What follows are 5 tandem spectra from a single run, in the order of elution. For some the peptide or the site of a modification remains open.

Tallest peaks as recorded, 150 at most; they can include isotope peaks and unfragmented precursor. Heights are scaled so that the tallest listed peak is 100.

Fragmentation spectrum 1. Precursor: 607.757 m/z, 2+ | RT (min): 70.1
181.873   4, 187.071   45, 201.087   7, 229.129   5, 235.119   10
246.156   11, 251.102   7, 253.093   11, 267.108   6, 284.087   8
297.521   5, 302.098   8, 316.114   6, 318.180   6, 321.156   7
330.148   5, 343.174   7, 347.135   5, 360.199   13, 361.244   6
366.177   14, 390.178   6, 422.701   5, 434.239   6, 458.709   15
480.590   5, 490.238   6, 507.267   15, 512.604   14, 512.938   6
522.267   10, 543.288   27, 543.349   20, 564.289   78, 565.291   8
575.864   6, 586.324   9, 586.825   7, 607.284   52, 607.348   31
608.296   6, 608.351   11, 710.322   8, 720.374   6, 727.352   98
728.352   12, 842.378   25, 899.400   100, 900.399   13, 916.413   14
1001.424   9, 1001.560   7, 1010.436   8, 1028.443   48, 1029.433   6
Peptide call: unknown

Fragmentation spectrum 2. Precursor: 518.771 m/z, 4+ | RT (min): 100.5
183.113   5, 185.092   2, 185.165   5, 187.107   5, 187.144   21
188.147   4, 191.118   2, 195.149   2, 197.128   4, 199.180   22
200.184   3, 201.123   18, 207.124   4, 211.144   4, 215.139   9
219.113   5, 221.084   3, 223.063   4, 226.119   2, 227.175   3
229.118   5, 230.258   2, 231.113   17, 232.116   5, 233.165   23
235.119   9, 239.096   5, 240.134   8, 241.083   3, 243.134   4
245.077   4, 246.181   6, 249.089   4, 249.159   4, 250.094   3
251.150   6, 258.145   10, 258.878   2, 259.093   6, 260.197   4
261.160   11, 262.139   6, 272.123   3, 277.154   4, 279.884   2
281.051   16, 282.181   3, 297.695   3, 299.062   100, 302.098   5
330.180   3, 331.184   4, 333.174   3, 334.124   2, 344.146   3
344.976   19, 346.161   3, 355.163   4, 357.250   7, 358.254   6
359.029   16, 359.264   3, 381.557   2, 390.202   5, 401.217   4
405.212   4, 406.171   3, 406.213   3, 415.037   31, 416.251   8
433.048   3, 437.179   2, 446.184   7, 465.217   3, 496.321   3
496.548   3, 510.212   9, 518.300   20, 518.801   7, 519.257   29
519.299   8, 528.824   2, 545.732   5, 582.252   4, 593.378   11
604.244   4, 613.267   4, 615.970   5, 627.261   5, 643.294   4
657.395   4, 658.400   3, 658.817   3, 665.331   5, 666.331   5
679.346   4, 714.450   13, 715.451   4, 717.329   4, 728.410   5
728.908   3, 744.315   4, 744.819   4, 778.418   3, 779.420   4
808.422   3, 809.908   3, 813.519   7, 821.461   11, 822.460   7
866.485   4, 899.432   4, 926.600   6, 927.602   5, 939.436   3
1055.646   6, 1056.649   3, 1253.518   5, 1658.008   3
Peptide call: LISDHELHGDQAYPHLVK
Certainty: 0.75
What each peak is:
ion	m/z
a2	199.18
a2 iso1	200.18
b2	227.18
y2	246.18
y3	359.26
y4	496.32
y5	593.38
y16+++	615.97
b12++	658.82
b7	808.42

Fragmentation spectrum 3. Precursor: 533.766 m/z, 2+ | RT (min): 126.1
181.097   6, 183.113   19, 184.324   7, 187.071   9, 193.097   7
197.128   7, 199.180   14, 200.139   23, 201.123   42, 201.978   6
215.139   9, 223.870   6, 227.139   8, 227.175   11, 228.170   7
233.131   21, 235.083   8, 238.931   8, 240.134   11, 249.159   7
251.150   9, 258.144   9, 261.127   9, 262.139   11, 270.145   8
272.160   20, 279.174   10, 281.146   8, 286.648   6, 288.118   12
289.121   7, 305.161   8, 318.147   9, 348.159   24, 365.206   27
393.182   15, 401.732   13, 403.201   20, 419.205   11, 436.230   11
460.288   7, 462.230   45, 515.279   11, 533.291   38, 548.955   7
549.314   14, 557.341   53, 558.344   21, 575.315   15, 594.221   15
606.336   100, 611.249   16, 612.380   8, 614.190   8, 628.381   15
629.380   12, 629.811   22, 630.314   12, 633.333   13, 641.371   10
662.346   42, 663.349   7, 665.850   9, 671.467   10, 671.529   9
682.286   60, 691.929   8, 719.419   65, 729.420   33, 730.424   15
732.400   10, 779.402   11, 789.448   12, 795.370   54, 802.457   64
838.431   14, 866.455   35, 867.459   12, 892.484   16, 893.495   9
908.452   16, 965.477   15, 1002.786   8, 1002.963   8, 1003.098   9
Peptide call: no peptide assigned
Part of the spectrum fits: SIM(+15.99)IGLNFR (2+), giving b2 201.12, b3 348.16, y3 436.23, y4 549.31, y5 606.34, y6 719.42, y7 866.46

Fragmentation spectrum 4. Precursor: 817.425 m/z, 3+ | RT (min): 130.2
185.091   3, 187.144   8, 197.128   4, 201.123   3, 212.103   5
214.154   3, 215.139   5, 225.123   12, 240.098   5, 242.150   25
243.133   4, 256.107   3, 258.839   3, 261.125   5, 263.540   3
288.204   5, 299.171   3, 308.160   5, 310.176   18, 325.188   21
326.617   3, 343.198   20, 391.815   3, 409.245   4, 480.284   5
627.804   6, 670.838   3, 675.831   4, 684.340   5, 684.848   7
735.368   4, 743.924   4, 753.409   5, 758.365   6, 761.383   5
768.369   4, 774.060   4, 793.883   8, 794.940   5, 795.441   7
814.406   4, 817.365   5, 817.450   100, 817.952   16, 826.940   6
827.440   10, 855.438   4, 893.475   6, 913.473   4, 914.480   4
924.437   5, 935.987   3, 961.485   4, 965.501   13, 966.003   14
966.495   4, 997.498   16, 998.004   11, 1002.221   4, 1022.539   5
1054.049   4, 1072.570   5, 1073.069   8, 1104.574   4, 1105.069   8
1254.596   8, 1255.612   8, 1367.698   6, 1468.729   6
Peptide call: not identified

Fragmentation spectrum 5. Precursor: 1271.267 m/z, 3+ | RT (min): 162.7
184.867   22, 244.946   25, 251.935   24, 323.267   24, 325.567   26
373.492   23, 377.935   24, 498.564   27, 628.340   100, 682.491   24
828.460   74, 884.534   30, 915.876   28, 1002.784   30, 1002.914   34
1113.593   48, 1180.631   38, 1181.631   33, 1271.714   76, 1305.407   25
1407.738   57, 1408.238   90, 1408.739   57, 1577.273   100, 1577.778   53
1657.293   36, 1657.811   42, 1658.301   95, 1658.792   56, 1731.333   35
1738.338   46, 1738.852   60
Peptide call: no peptide assigned

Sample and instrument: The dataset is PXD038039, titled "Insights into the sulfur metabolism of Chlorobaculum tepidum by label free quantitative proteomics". The biological material was derived from Chlorobaculum tepidum TLS. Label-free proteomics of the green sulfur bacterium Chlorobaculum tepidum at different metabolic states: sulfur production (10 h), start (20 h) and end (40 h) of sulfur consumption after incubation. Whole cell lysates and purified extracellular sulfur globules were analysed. Sample conditions: material: whole cell lysate; time: 20 hours post incubation. Protein digestion was performed with trypsin. Fragmentation technique: HCD.